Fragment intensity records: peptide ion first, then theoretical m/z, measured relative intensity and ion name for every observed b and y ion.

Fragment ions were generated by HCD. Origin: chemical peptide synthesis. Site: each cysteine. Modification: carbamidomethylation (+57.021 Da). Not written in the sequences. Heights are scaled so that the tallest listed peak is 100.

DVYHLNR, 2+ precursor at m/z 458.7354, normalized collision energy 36
[175.119, 35] (y1); [215.103, 17] (b2); [270.156, 100] (y4²⁺); [289.162, 25] (y2); [351.688, 22] (y5²⁺);
[401.222, 2] (y6²⁺); [402.246, 97] (y3); [515.225, 4] (b4); [539.305, 86] (y4); [702.368, 68] (y5)

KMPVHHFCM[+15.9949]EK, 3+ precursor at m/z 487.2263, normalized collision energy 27
[147.113, 3] (y1); [260.143, 6] (b2); [365.694, 2] (b6²⁺); [434.178, 16] (y6²⁺); [439.229, 1] (b7²⁺);
[502.707, 17] (y7²⁺); [552.242, 3] (y8²⁺); [583.221, 4] (y4); [592.762, 2] (b9²⁺); [593.323, 5] (b5);
[600.768, 100] (y9²⁺); [657.283, 3] (b10²⁺); [666.288, 38] (y10²⁺); [730.290, 8] (y5); [867.349, 8] (y6);
[1004.408, 3] (y7)

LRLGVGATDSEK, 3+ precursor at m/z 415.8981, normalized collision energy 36
[147.113, 31] (y1); [270.192, 26] (b2); [276.155, 12] (y2); [290.135, 1] (y5²⁺); [363.187, 48] (y3);
[383.277, 6] (b3); [440.298, 100] (b4); [478.214, 36] (y4); [539.366, 18] (b5); [579.262, 50] (y5);
[596.388, 51] (b6); [650.299, 9] (y6); [667.425, 11] (b7); [707.321, 20] (y7)

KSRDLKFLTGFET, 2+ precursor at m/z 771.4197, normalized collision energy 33
[120.066, 18] (y1); [216.134, 4] (b2); [364.724, 5] (b6²⁺); [372.235, 11] (b3); [438.259, 28] (b7²⁺);
[487.262, 35] (b4); [494.801, 27] (b8²⁺); [545.324, 33] (b9²⁺); [554.246, 10] (y5); [573.835, 44] (b10²⁺);
[600.346, 26] (b5); [647.369, 78] (b11²⁺); [667.330, 9] (y6); [711.891, 100] (b12²⁺); [728.441, 58] (b6);
[875.510, 43] (b7); [988.594, 55] (b8); [1089.641, 14] (b9); [1146.663, 16] (b10); [1293.731, 7] (b11)

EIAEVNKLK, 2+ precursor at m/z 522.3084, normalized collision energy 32
[147.113, 22] (y1); [243.134, 17] (b2); [260.197, 9] (y2); [301.205, 1] (y5²⁺); [314.171, 5] (b3);
[365.727, 2] (y6²⁺); [388.292, 8] (y3); [401.245, 20] (y7²⁺); [443.214, 3] (b4); [457.787, 5] (y8²⁺);
[502.335, 23] (y4); [542.282, 7] (b5); [601.403, 43] (y5); [730.446, 33] (y6); [801.483, 100] (y7);
[897.504, 2] (b8); [914.567, 3] (y8)

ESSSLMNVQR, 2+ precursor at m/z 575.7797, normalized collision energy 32
[175.119, 28] (y1); [217.082, 5] (b2); [303.178, 16] (y2); [402.246, 10] (y3); [516.289, 53] (y4);
[647.329, 100] (y5); [760.413, 38] (y6); [847.445, 31] (y7); [934.477, 38] (y8); [1021.510, 9] (y9)

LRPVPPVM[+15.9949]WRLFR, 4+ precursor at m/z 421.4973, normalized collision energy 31
[175.119, 11] (y1); [233.660, 1] (b4²⁺); [270.192, 12] (b2); [282.187, 11] (b5²⁺); [322.187, 6] (y2);
[367.245, 6] (b3); [374.208, 1] (y8³⁺); [389.230, 4] (y5²⁺); [406.559, 8] (y9³⁺); [435.271, 3] (y3);
[462.747, 4] (y6²⁺); [466.314, 100] (b4); [512.281, 10] (y7²⁺); [560.808, 92] (y8²⁺); [609.334, 17] (y9²⁺)

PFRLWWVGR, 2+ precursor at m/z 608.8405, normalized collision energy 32
[175.119, 100] (y1); [232.140, 25] (y2); [245.128, 25] (b2); [331.209, 20] (y3); [401.230, 50] (b3);
[443.740, 17] (b6²⁺); [486.780, 28] (y7²⁺); [493.274, 7] (b7²⁺); [514.314, 10] (b4); [517.288, 43] (y4);
[560.314, 19] (y8²⁺); [700.393, 29] (b5); [703.367, 76] (y5); [816.452, 100] (y6); [886.472, 49] (b6);
[985.541, 33] (b7); [1042.562, 44] (b8)

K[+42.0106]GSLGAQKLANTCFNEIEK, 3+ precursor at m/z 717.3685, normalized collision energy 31
[147.113, 43] (y1); [228.134, 100] (b2); [276.155, 33] (y2); [315.166, 95] (b3); [389.239, 10] (y3);
[518.282, 14] (y4); [632.325, 12] (y5); [684.367, 9] (b7); [733.869, 17] (y12²⁺); [779.393, 45] (y6);
[861.928, 72] (y15²⁺); [918.470, 35] (y16²⁺); [939.424, 15] (y7); [961.986, 58] (y17²⁺); [990.496, 58] (y18²⁺);
[1040.472, 35] (y8); [1154.515, 58] (y9); [1225.552, 57] (y10); [1338.636, 46] (y11)

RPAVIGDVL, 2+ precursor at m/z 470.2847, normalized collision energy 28
[132.102, 23] (y1); [231.170, 6] (y2); [269.179, 1] (b5²⁺); [355.203, 10] (b7²⁺); [404.737, 1] (b8²⁺);
[424.267, 12] (b4); [537.351, 9] (b5); [594.372, 4] (b6); [709.399, 100] (b7); [808.468, 40] (b8)

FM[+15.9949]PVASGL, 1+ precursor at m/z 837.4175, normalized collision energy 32
[132.102, 2] (y1); [189.123, 7] (y2); [276.155, 4] (y3); [295.111, 63] (b2); [347.193, 14] (y4);
[392.164, 4] (b3); [446.261, 3] (y5); [491.232, 22] (b4); [543.314, 100] (y6); [562.269, 9] (b5);
[649.301, 2] (b6); [690.349, 1] (y7)

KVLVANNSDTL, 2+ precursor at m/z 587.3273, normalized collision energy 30
[132.102, 49] (y1); [228.171, 11] (b2); [233.150, 92] (y2); [341.255, 37] (b3); [348.177, 4] (y3);
[370.227, 6] (b7²⁺); [413.743, 7] (b8²⁺); [440.323, 66] (b4); [471.256, 7] (b9²⁺); [511.360, 30] (b5);
[521.780, 34] (b10²⁺); [549.251, 6] (y5); [625.403, 12] (b6); [663.294, 5] (y6); [734.332, 10] (y7);
[739.446, 20] (b7); [826.478, 18] (b8); [833.400, 7] (y8); [941.505, 100] (b9); [1042.553, 35] (b10)

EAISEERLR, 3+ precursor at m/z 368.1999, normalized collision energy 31
[175.119, 10] (y1); [201.087, 1] (b2); [222.656, 5] (y3²⁺); [287.177, 16] (y4²⁺); [288.203, 2] (y2);
[351.698, 6] (y5²⁺); [395.214, 100] (y6²⁺); [451.756, 32] (y7²⁺); [487.275, 5] (y8²⁺); [789.421, 1] (y6)